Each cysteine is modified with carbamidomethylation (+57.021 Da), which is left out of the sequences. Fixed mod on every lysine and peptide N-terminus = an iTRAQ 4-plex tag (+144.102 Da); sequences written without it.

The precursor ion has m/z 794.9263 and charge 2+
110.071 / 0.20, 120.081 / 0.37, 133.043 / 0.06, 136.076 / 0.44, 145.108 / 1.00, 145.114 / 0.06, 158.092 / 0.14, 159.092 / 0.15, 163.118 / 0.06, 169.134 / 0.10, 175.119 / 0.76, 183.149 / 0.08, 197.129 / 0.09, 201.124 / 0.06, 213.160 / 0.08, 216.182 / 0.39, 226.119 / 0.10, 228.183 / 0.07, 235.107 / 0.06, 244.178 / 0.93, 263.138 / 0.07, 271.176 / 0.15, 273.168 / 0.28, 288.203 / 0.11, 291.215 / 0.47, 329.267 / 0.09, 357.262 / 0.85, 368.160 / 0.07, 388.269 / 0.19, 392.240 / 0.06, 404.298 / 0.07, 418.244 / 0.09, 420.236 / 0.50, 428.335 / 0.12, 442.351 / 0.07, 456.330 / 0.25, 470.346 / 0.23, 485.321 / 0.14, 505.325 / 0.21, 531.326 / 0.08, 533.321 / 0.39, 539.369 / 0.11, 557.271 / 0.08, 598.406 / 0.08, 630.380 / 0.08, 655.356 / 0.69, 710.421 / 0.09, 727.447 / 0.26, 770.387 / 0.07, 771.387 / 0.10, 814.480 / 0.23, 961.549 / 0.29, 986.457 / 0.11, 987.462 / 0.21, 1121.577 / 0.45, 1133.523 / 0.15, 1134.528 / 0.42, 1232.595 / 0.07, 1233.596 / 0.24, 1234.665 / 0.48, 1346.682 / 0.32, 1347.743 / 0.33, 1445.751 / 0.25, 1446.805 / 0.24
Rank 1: VLVFSEDGYFLR (prob. 99%)
Chemical formula: C73[13C]3H113N16[15N]O20; Precursor mass error: -2.4 ppm; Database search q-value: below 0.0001; From protein: NHL repeat-containing protein 3 (Nhlrc3, Q8CCH2); Measured neutral mass: 1587.838 Da; Residues whose order the peaks leave open: S5-E6, G8-F10
Peak labels: 175.12 -> y(1), 288.20 -> y(2), 655.36 -> y(5), 770.39 -> y(6), 986.46 -> y(8), 1133.52 -> y(9), 1232.60 -> y(10), 244.18 -> b(1), 357.26 -> b(2), 456.33 -> b(3), 158.09 -> y(1)-NH3, 271.18 -> y(2)-NH3, 418.24 -> y(3)-NH3, 216.18 -> a(1), 329.27 -> a(2), 428.34 -> a(3), 368.16 -> int GYF, 120.08 -> imm F, 136.08 -> imm Y, 145.11 -> intact tag

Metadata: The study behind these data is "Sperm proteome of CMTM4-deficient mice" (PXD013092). The origin of the sample is Mus musculus. Recorded for this sample: material: sperm; itraq mix: Cmtm4 knockout and wild type. Enzymatic digestion was performed using trypsin. Mass spectrometer used: Q Exactive.